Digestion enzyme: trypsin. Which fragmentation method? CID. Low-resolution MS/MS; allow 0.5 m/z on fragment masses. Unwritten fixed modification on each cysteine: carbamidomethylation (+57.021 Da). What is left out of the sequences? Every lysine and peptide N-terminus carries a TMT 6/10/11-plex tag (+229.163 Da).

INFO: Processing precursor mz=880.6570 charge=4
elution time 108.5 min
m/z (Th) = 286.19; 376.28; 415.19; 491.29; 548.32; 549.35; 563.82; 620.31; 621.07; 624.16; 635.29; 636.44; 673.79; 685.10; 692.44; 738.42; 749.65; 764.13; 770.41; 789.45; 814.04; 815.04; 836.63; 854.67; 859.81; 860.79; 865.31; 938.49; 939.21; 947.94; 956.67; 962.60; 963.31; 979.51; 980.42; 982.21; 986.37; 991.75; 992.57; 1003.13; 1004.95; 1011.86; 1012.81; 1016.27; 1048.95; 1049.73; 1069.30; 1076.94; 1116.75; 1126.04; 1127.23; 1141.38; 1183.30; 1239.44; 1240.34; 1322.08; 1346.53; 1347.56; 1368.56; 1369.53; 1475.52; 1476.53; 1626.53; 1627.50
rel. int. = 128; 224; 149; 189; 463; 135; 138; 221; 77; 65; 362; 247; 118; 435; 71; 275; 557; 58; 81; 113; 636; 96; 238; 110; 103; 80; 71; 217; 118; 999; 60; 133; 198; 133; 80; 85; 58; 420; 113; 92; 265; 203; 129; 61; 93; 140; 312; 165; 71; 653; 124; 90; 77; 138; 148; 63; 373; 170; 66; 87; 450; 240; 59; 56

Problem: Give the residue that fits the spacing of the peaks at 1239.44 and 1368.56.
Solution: It works out to 129.12, which fits glutamate (E) (residue mass 129.04).

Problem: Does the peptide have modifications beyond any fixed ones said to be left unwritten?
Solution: Nope.

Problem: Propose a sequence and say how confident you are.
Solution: TSESSEEFLEEEPEQGVIDFEDESGDK (confidence 99%)

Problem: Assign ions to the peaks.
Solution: 376.28 (y(1)), 491.29 (y(2)), 548.32 (y(3)), 549.35 (y(3) isotope), 563.82 (b(8)^2+), 620.31 (b(9)^2+), 635.29 (y(4)), 685.10 (b(10)^2+), 692.44 (y(10)^2+), 770.41 (y(12)^2+), 814.04 (b(12)^2+), 938.49 (y(15)-H2O^2+), 947.94 (y(15)^2+), 979.51 (b(7)), 980.42 (b(7) isotope), 982.21 (b(15)-H2O^2+), 1003.13 (y(16)-H2O^2+), 1011.86 (y(16)^2+), 1069.30 (b(17)^2+), 1076.94 (y(17)^2+), 1116.75 (b(18)-H2O^2+), 1141.38 (y(18)^2+), 1183.30 (b(19)^2+), 1239.44 (b(9)), 1368.56 (b(10)), 1369.53 (b(22)-H2O^2+)

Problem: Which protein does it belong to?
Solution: Soluble lamin-associated protein of 75 kDa (Fam169a, Q5XG69), residues 373 to 399.

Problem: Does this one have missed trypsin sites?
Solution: No.

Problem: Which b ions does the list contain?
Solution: b7, b8, b9, b10, b12, b17 and b19.

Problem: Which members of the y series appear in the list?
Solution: y1, y2, y3, y4, y10, y12, y15, y16, y17 and y18.